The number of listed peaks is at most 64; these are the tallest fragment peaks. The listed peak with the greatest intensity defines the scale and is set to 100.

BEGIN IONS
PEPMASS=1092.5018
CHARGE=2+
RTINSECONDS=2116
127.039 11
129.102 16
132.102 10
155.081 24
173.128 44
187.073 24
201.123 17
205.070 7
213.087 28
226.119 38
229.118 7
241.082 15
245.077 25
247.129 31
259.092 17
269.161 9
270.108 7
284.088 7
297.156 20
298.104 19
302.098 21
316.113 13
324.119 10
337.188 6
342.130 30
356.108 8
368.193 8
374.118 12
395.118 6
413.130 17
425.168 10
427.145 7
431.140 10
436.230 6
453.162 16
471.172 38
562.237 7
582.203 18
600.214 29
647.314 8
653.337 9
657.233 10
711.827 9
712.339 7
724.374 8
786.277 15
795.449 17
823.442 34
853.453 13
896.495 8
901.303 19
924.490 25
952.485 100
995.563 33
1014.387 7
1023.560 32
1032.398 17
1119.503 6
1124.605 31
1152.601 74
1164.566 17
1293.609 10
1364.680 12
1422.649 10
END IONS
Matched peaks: 132.102 [y1 +L]; 247.129 [y2 +D]; 562.237 [y5 +EGE]; 1032.398 [y9]; 201.123 [b2 +SL]; 853.453 [b9]; 924.490 [b10 +A]; 1023.560 [b11 +V]; 1152.601 [b12 +E]; 1364.680 [b14 +PD]; 229.118 [y2-H2O]; 1014.387 [y9-H2O]; 337.188 [b4-H2O]; 173.128 [a2]; 896.495 [a10]; 995.563 [a11]; 1124.605 [a12]; 226.119 [int. PGA]; 284.088 [int. GED-H2O]; 297.156 [int. PGAA]; 298.104 [int. EEG-H2O]; 302.098 [int. GED]; 316.113 [int. EEG]; 324.119 [int. EPD-H2O]; 342.130 [int. EPD]; 356.108 [int. DEE-H2O]; 368.193 [int. PGAAA]; 374.118 [int. DEE]; 431.140 [int. EGED]; 471.172 [int. EPDE]; 600.214 [int. PDEEE]; 657.233 [int. PDEEEG]
Peptide candidates:
* SLPGAAAERAVEPDEEEGEDL	0.90
Modifications: none
Calculated mass: 2182.9866 Da
Precursor error: +1.1 ppm
Explained intensity: 55%
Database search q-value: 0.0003
Neutral mass: 2182.989 Da

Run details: Live conidia washed in ammonium bicarbonate, shaved with trypsin for 5 min, filtered and dried; secreted proteins purified by C4 SPE and digested. Nano-RSLC C18 reversed-phase, Q Exactive Plus/HF, positive mode, Top10 DDA with HCD. Conditions of this sample: organism: Alternaria alternata; material: resting conidia. The proteins were cleaved with trypsin.